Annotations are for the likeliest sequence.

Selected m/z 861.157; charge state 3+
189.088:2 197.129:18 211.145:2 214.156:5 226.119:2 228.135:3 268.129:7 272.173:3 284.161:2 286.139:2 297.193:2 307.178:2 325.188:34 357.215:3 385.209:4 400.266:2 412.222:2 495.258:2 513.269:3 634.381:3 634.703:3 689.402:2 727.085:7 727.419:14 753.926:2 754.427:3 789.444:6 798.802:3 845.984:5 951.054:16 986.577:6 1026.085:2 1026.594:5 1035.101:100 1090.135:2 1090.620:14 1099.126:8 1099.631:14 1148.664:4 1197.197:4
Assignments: y(2) +PR (272.173), y(3) +K (400.266), y(11)(2+) (689.402), y(12)(2+) +E (753.926), y(13)(2+) +A (789.444), y(14)(2+) +I (845.984), y(16)(2+) +PL (951.054), y(17)(2+) +A (986.577), y(18)(2+) +P (1035.101), y(19)(2+) +Q (1099.126), y(20)(2+) +V (1148.664), y(21)(2+) +P (1197.197), b(2) +TS (189.088), b(3) +P (286.139), b(4) +V (385.209), b(5) +Q (513.269), y(18)-H2O(2+) (1026.085), y(18)-NH3(2+) (1026.594), y(19)-H2O(2+) (1090.135), y(19)-NH3(2+) (1090.620), b(3)-H2O (268.129), b(5)-H2O (495.258), a(4) (357.215), internal-PV (197.129), internal-PL (211.145), internal-QP (226.119), internal-VQ (228.135), internal-SPV (284.161), internal-PVQ (325.188), internal-SPVQ (412.222), y(12)(2+) isotope (754.427), y(19)(2+) isotope (1099.631)
Interpretation: TSPVQPAPLIAEETEIIHVRKPR
Estimated probability: 0.99
Alternative assignments: none found
Explained intensity: 88%
Cleavages seen: 12 of 22
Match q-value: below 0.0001

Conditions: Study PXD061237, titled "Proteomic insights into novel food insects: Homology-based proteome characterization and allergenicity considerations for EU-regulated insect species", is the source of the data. Peptides were generated by digestion with trypsin. Which instrument? Q Exactive HF.